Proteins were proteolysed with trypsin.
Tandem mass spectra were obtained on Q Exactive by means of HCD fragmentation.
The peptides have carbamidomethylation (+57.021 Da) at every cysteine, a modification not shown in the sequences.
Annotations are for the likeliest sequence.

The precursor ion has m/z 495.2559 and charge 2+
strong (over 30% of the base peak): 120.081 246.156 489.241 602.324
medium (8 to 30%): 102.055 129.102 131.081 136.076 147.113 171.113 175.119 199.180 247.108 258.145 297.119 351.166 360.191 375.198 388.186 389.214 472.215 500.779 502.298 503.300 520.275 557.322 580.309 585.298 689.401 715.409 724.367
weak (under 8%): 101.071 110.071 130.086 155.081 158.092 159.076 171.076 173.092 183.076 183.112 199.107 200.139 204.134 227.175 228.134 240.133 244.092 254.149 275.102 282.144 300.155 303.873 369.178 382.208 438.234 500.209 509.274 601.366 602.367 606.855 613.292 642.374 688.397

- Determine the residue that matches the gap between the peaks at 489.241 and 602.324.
  Gap of 113.083 observed, consistent with residue mass 113.084 for leucine or isoleucine (L/I).

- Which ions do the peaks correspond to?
  175.119: y1, 246.156: y2, 375.198: y3, 489.241: y4, 602.324: y5, 715.409: y6, 275.102: b2, 388.186: b3, 158.092: y1-NH3, 472.215: y4-NH3, 585.298: y5-NH3, 247.108: a2, 360.191: a3, 199.180: internal IL-CO, 200.139: internal LN-CO, 227.175: internal IL, 228.134: internal LN, 244.092: internal NE, 101.071: immonium Q, 102.055: immonium E, 136.076: immonium Y

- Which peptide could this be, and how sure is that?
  {"[Gln->pyro-Glu]-QYILNEAR": "near certain, 99%"}

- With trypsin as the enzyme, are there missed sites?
  No site was missed.